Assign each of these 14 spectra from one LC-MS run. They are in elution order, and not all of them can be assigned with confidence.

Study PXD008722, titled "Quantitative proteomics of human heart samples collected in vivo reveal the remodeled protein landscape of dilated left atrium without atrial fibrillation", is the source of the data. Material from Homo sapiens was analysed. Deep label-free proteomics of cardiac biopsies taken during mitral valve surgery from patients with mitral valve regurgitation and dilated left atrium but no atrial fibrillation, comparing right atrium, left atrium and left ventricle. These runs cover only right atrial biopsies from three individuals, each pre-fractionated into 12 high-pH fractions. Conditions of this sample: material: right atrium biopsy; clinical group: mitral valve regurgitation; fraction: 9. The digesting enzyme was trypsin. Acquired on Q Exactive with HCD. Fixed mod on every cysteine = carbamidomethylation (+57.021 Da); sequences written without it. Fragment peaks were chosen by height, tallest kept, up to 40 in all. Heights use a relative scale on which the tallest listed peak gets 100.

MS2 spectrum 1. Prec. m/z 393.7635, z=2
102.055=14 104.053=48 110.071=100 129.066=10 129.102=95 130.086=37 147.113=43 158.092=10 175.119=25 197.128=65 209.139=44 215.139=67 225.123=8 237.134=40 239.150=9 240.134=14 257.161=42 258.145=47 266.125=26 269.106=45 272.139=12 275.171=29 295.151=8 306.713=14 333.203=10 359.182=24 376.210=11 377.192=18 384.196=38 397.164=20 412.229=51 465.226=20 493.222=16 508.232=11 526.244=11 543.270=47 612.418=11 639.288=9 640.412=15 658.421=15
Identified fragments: none made
Call: unknown

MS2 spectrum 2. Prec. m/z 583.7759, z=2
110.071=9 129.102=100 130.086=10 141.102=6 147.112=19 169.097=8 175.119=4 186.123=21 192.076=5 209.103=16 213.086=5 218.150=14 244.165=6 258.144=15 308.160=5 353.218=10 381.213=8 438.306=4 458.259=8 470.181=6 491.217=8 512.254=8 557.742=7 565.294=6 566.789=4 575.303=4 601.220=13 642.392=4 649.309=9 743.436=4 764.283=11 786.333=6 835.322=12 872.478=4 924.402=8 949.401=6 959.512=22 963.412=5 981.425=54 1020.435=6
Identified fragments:
- y1 +K, 147.112
- y2 +A, 218.150
- y3 +Y, 381.213
- y4 +M, 512.254
- y5 +H, 649.309
- y8 +GSM, 924.402
- y9 +G, 981.425
- y9 2+, 491.217
- b2 +GK, 186.123
- b8, 786.333
- b9 +Y, 949.401
- b10 +A, 1020.435
- y1-H2O, 129.102
- y1-NH3, 130.086
- y9-H2O, 963.412
- b2-NH3, 169.097
- H immonium, 110.071
Call: GKGGSMHMYAK [0.99]
PTMs: none
Theoretical neutral mass: 1165.5372 Da
Explained intensity: 62%
Cleavages seen: 7 of 10
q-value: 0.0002
Taxon: Homo sapiens
Order taken from the database: G1-K2, G4-M6

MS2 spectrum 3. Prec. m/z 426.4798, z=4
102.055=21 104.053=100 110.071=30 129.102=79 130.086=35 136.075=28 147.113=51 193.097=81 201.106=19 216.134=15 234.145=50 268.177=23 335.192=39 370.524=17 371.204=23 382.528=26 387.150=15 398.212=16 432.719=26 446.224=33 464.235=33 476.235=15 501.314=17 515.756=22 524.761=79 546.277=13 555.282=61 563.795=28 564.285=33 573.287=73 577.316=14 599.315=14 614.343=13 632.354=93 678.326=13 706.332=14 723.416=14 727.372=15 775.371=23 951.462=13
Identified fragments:
- y1 +K, 147.113
- y2 +S, 234.145
- y3 +T, 335.192
- y4 +E, 464.235
- y5 +L, 577.316
- y10 2+, 546.277
- b10 2+, 563.795
- y1-H2O, 129.102
- y1-NH3, 130.086
- y2-H2O, 216.134
- y4-H2O, 446.224
- b2-NH3, 268.177
- b6-NH3, 723.416
- b10-NH3 2+, 555.282
- int PSSD, 387.150
- E immonium, 102.055
Call: KRPETKPSSDLETSK [0.99]
PTMs: none
Theoretical neutral mass: 1701.8897 Da
Explained intensity: 39%
Cleavages seen: 6 of 14
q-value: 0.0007
Taxon: Homo sapiens
Order taken from the database: K1-T5, K6-D10
Another precursor seems to contribute: MPPSHQLDHSK [z=3] - y3 371.204, y5 599.315, y6 727.372, y8 951.462

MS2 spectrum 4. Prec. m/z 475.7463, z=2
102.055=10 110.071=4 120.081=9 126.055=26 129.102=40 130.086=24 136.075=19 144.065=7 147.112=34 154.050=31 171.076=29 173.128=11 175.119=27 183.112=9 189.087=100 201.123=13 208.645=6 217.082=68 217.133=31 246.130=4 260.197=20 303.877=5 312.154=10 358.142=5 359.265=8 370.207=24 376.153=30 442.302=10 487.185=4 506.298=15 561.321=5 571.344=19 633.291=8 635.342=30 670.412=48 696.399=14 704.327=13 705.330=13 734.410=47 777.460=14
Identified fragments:
- y1 +K, 147.112
- y2 +I, 260.197
- y3 +V, 359.265
- y4 +M[+15.9949], 506.298
- y5 +E, 635.342
- y6 +V, 734.410
- b2 +SE, 217.082
- y1-H2O, 129.102
- y1-NH3, 130.086
- y4-CH4SO, 442.302
- y5-CH4SO, 571.344
- y6-CH4SO, 670.412
- a2, 189.087
- int VEM[+15.9949]-H2O, 358.142
- int VEM[+15.9949], 376.153
- E immonium, 102.055
Call: SEVEM[+15.9949]VIK [0.99]
PTMs: oxidation on M5
Theoretical neutral mass: 949.4790 Da
Explained intensity: 60%
Cleavages seen: 6 of 7
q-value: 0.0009
Taxon: Homo sapiens
Order taken from the database: S1-E2

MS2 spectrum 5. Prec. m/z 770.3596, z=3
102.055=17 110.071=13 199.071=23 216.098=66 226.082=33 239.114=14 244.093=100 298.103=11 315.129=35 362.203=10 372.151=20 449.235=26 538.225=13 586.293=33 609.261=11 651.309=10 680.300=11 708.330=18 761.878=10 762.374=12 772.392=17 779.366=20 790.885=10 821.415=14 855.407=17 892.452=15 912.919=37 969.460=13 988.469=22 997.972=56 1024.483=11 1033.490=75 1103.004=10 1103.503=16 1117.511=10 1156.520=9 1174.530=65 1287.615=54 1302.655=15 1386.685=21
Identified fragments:
- y4, 362.203
- y5 +S, 449.235
- y6 +H, 586.293
- y8 +SV, 772.392
- y10 +SE, 988.469
- y11 +E, 1117.511
- y12 +G, 1174.530
- y13 +I, 1287.615
- y14 +V, 1386.685
- y15 2+ +H, 762.374
- y16 2+ +G, 790.885
- y17 2+ +E, 855.407
- y18 2+ +D, 912.919
- y19 2+ +I, 969.460
- y20 2+ +G, 997.972
- y21 2+ +A, 1033.490
- b2 +NE, 244.093
- b3 +A, 315.129
- b4 +G, 372.151
- y12-H2O, 1156.520
- y21-H2O 2+, 1024.483
- b2-H2O, 226.082
- b3-NH3, 298.103
- a2, 216.098
- E immonium, 102.055
- H immonium, 110.071
Call: NEAGIDEGHVIGESESVHSGASK [0.99]
PTMs: none
Theoretical neutral mass: 2308.0567 Da
Explained intensity: 80%
Cleavages seen: 16 of 22
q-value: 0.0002
Taxon: Homo sapiens
Order taken from the database: N1-E2, S14-E15, S16-V17, G20-K23

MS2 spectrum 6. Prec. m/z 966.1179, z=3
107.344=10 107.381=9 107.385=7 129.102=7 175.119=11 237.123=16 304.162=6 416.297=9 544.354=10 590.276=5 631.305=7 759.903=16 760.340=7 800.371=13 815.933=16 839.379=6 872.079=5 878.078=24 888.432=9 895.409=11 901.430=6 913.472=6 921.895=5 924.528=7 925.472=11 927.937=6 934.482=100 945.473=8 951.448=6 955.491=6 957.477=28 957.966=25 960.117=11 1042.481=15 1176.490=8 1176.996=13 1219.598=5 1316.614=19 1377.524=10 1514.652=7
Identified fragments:
- y1 +R, 175.119
- y2 +E, 304.162
- y5 +PTE, 631.305
- y7 +YT, 895.409
- y8 +F, 1042.481
- y9 2+ +H, 590.276
- y12 2+ +PNE, 760.340
- y14 2+ +GT, 839.379
- y22 2+, 1316.614
- y22 3+, 878.078
- b10, 1219.598
- b16 2+, 927.937
- a2, 237.123
- precursor-H2O 3+, 960.117
Call: TYPSKIEREDGTPNEHFYTPTEER [0.90]
PTMs: none
Theoretical neutral mass: 2895.3311 Da
Explained intensity: 29%
Cleavages seen: 9 of 23
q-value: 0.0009
Taxon: Homo sapiens
Order taken from the database: T1-Y2, P3-D10, G11-T12, P13-E15, Y18-T19, P20-E22

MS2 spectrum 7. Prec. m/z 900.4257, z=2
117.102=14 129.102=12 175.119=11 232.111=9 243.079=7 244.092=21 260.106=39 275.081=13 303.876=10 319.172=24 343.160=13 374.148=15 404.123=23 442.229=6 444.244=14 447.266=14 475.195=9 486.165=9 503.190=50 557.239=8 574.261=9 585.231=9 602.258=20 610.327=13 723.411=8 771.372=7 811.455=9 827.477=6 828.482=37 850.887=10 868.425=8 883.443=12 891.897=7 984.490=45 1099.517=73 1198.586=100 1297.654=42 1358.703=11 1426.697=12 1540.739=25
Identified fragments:
- y1 +R, 175.119
- y3 +GS, 319.172
- y4 +K, 447.266
- y5 +Y, 610.327
- y6 +L, 723.411
- y7 +C, 883.443
- y7 2+, 442.229
- y8 +T, 984.490
- y9 +D, 1099.517
- y10 +V, 1198.586
- y11 +V, 1297.654
- y12 +E, 1426.697
- y13 +N, 1540.739
- y14 2+ +C, 850.887
- b2 +VC, 260.106
- b3 +N, 374.148
- b4 +E, 503.190
- b5 +V, 602.258
- b4-NH3, 486.165
- b5-NH3, 585.231
- a2, 232.111
- a4, 475.195
- a5, 574.261
- int NE, 244.092
- int CN, 275.081
- int NEV, 343.160
- int CNE, 404.123
Call: VCNEVVDTCLYKGSR [0.99]
PTMs: only the fixed ones
Theoretical neutral mass: 1798.8342 Da
Explained intensity: 81%
Cleavages seen: 13 of 14
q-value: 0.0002
Taxon: Homo sapiens
Order taken from the database: G13-S14

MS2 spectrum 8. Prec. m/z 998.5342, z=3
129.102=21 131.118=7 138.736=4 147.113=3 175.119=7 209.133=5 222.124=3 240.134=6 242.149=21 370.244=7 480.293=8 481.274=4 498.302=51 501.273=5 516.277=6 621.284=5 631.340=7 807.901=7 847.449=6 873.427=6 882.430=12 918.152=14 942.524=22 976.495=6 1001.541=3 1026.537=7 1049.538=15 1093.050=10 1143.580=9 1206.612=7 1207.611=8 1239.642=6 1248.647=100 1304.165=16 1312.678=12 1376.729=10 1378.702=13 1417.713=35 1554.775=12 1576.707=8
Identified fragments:
- y1 +K, 147.113
- y10, 942.524
- y22 2+, 1049.538
- y23 2+ +S, 1093.050
- y24 2+ +T, 1143.580
- y26 2+ +PL, 1248.647
- y27 2+ +Q, 1312.678
- y28 2+ +K, 1376.729
- y28 3+, 918.152
- b2 +LQ, 242.149
- b3 +K, 370.244
- b4 +Q, 498.302
- b20 2+, 1026.537
- y1-H2O, 129.102
- y26-H2O 2+, 1239.642
- y27-NH3 2+, 1304.165
- b4-H2O, 480.293
- b4-NH3, 481.274
Call: LQKQPLTSPGSVSPSRDSSVPGSPSSIVAK [0.90]
PTMs: none
Theoretical neutral mass: 2992.5829 Da
Explained intensity: 65%
Cleavages seen: 8 of 29
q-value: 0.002
Taxon: Homo sapiens
Order taken from the database: L1-Q2, P5-L6, P9-V20, P21-A29

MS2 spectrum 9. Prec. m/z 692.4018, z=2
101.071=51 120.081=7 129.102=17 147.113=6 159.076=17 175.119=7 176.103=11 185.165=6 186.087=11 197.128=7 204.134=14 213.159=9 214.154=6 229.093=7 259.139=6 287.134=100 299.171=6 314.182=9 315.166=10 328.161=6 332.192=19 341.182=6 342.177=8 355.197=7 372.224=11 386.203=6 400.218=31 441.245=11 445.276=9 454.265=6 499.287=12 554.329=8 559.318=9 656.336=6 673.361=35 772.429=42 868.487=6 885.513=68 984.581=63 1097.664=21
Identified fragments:
- y1 +K, 147.113
- y2 +G, 204.134
- y3 +Q, 332.192
- y4 +I, 445.276
- y5 +N, 559.318
- y6 +N, 673.361
- y7 +V, 772.429
- y8 +L, 885.513
- y9 +V, 984.581
- y10 +I, 1097.664
- b2 +TG, 159.076
- b3 +Q, 287.134
- b4 +I, 400.218
- b5 +V, 499.287
- y1-H2O, 129.102
- y3-H2O, 314.182
- y3-NH3, 315.166
- y6-NH3, 656.336
- y8-NH3, 868.487
- a3, 259.139
- a4, 372.224
- int IV-CO, 185.165
- int GQ, 186.087
- int IV, 213.159
- int NN, 229.093
- int GQI, 299.171
- int VNN, 328.161
- int NNI, 342.177
- int LVNN, 441.245
- Q immonium, 101.071
Call: TGQIVLVNNIQGK [0.99]
PTMs: none
Theoretical neutral mass: 1382.7882 Da
Explained intensity: 90%
Cleavages seen: 11 of 12
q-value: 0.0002
Taxon: Homo sapiens
Order taken from the database: T1-G2

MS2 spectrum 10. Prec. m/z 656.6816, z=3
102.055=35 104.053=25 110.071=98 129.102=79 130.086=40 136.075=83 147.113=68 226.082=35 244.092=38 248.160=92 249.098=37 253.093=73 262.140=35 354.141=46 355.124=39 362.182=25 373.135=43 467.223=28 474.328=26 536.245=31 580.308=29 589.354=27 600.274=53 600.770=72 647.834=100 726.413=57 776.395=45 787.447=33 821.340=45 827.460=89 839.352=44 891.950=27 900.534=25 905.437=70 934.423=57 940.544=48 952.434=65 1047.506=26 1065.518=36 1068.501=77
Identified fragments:
- y1 +K, 147.113
- y2 +D, 262.140
- y6, 776.395
- y7 +E, 905.437
- y8 +Y, 1068.501
- b2 2+ +KK, 129.102
- b7, 787.447
- b8 +L, 900.534
- y1-NH3, 130.086
- E immonium, 102.055
- M immonium, 104.053
- Y immonium, 136.075
Call: KKVTAMQLYECQLIDK [0.90]
PTMs: only the fixed ones
Theoretical neutral mass: 1967.0220 Da
Explained intensity: 31%
Cleavages seen: 7 of 15
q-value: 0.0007
Taxon: Homo sapiens
Order taken from the database: V3-Q7, C11-I14

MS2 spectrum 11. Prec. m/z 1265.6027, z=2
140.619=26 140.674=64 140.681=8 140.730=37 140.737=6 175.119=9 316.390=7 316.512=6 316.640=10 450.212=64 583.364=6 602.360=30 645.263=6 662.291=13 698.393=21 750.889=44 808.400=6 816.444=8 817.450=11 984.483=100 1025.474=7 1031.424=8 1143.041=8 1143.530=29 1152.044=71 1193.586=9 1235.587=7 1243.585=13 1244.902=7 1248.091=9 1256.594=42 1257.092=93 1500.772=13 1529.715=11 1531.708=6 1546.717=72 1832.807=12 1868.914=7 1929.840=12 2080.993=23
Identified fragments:
- y1 +R, 175.119
- y4 +MSG, 450.212
- y6 +PD, 662.291
- y9 +SYL, 1025.474
- y14, 1546.717
- y17 +NGD, 1832.807
- b5, 583.364
- b6 +D, 698.393
- b9 +NGD, 984.483
- b17, 1868.914
- b19 +PD, 2080.993
- y6-NH3, 645.263
- y18-H2O, 1929.840
- precursor-H2O 2+, 1256.594
- precursor-NH3 2+, 1257.092
Call: KANIRDNGDGTYTVSYLPDMSGR [0.90]
PTMs: none
Theoretical neutral mass: 2529.1918 Da
Explained intensity: 52%
Cleavages seen: 7 of 22
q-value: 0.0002
Taxon: Homo sapiens
Order taken from the database: K1-R5, N7-D9, G10-V14, S15-L17, P18-D19, M20-G22

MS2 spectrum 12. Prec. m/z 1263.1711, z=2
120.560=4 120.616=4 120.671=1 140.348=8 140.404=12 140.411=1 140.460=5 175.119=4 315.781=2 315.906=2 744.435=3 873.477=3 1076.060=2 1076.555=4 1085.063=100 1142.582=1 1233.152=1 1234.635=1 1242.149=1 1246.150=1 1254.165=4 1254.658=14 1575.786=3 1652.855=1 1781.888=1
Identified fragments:
- y1 +R, 175.119
- y7, 744.435
- y8 +E, 873.477
- y20 2+, 1085.063
- y21 2+ +D, 1142.582
- b15, 1652.855
- b16 +E, 1781.888
- y20-H2O 2+, 1076.060
- y20-NH3 2+, 1076.555
- precursor-H2O 2+, 1254.165
- precursor-NH3 2+, 1254.658
Call: KLDPAQSASRENLLEEQGSIALR [0.60]; or another sequence or form [0.40]

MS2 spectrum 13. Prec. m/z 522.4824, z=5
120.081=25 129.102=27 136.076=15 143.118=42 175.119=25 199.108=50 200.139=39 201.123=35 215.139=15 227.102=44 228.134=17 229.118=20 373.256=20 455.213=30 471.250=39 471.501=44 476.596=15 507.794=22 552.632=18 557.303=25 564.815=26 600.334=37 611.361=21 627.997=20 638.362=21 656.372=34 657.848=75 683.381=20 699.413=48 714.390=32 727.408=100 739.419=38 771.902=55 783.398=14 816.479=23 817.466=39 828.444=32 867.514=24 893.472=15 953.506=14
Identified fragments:
- y1 +R, 175.119
- y3 +VV, 373.256
- y5 +TH, 611.361
- y6 +Q, 739.419
- y7 +K, 867.514
- y8 2+ +F, 507.794
- y9 2+ +N, 564.815
- y10 2+ +A, 600.334
- y11 2+ +D, 657.848
- y12 2+ +I, 714.390
- y12 3+, 476.596
- y13 2+ +D, 771.902
- y14 2+ +L, 828.444
- y14 3+, 552.632
- y16 3+ +PE, 627.997
- b6, 656.372
- b7 +A, 727.408
- b9 +PE, 953.506
- b6-H2O, 638.362
- a2, 143.118
- a7, 699.413
- int PE-CO, 199.108
- int LD-CO, 201.123
- int LT, 215.139
- int PE, 227.102
- int LD, 229.118
- int PELD, 455.213
- F immonium, 120.081
Call: AVDRLTAPELDIDANFKQTHVVR [0.99]
PTMs: none
Theoretical neutral mass: 2607.3769 Da
Explained intensity: 75%
Cleavages seen: 14 of 22
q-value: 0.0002
Taxon: Homo sapiens
Order taken from the database: A1-T6, P8-E9, T19-H20

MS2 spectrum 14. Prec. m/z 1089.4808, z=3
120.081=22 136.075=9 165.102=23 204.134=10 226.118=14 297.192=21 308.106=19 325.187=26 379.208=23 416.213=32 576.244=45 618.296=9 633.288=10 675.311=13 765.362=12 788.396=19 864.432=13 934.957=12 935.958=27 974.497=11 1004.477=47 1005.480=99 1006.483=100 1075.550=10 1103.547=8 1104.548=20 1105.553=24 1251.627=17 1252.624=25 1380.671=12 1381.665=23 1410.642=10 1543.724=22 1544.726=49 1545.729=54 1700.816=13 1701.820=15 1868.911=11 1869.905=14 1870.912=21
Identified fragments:
- y2 +GK, 204.134
- y4 +PD, 416.213
- y5 +C, 576.244
- y6 +V, 675.311
- y7 +L, 788.396
- y9 +SV, 974.497
- y10 +T, 1075.550
- y13 +GMM[+15.9949], 1410.642
- Y immonium, 136.075
Call: NYDGDVQSDSVAQGYGSLGMM[+15.9949]TSVLVCPDGK [0.50]; or NYDGDVQSDSVAQGYGSLGM[+15.9949]MTSVLVCPDGK [0.40]
Taxon: Homo sapiens